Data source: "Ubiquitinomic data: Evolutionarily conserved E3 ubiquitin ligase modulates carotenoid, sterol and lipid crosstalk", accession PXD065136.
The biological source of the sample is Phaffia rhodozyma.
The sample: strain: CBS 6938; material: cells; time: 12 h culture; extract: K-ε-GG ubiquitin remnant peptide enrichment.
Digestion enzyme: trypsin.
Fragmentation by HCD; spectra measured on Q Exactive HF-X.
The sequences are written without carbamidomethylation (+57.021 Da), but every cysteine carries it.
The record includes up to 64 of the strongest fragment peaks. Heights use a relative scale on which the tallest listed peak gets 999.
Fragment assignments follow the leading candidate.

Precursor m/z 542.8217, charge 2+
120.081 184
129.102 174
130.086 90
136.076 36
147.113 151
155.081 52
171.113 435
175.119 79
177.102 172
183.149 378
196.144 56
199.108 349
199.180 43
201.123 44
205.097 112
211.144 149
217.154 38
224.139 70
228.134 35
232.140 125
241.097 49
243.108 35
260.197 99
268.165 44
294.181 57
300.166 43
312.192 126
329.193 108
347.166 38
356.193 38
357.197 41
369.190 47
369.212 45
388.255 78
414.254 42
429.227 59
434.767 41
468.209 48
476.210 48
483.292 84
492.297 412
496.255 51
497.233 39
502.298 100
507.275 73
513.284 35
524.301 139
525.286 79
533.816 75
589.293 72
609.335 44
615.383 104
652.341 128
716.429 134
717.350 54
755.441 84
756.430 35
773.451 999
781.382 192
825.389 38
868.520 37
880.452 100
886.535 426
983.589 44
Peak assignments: y1 +K (147.11), y2 +L (260.20), y4 +GA (388.26), y5 +N (502.30), y6 +L (615.38), y7 +T (716.43), y8 +G (773.45), y9 +I (886.54), y10 +P (983.59), y10++ (492.30), b2 +TP (199.11), b3 +I (312.19), b4 +G (369.21), y1-H2O (129.10), y1-NH3 (130.09), y8-H2O (755.44), y8-NH3 (756.43), y9-H2O (868.52), y9-H2O++ (434.77), y10-H2O++ (483.29), b3-H2O (294.18), a2 (171.11), prec-H2O++ (533.82), internal-PI-CO (183.15), internal-PI (211.14), internal-LN (228.13), internal-NGA (243.11), internal-PIG (268.17), internal-LNGA (356.19)
Top hit: TPIGTLNGALK
Assignment confidence: 99%
Alternatives: none in contention
PTMs: none; Theoretical neutral mass: 1083.6288 Da; Precursor mass error: +0.0 ppm; Explained intensity: 65%; Backbone bonds with an ion: 9 of 10; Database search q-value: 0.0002